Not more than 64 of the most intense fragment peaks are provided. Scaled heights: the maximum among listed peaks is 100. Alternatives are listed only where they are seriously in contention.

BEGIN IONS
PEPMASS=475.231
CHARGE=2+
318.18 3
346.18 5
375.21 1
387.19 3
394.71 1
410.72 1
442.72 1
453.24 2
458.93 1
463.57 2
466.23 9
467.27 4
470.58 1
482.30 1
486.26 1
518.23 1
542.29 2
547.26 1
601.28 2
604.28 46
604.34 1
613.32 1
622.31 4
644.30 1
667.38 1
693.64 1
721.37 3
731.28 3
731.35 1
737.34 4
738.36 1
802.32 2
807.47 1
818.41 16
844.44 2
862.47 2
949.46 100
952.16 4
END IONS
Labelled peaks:
- y4, 547.26
- y5 +G, 604.28
- y6 +K(+86.04), 818.41
- b2 +MK(+86.04), 346.18
- b4 +GD, 518.23
- a2, 318.18
- a3, 375.21
- precursor-H2O++, 466.23
Candidate sequences:
1. MK(+86.04)GDWAR, 90%
Formula: C41H64N12O12S
Calculated monoisotopic mass: 948.4487 Da
Share of listed intensity explained: 34%
Backbone bonds with an ion: 4 of 6
Source protein: Phospholipid phosphatase 1 (Plpp1, Q61469)
Position in protein: 190-196
Stretches of unproven order: W5-R7

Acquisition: The sample material stems from Mus musculus. Experimental condition: material: kidney. The protein sample was treated with trypsin for digestion. The measurements were made on timsTOF Pro. Fragment m/z values are singly charged equivalents where a charge could be assigned, and as recorded otherwise.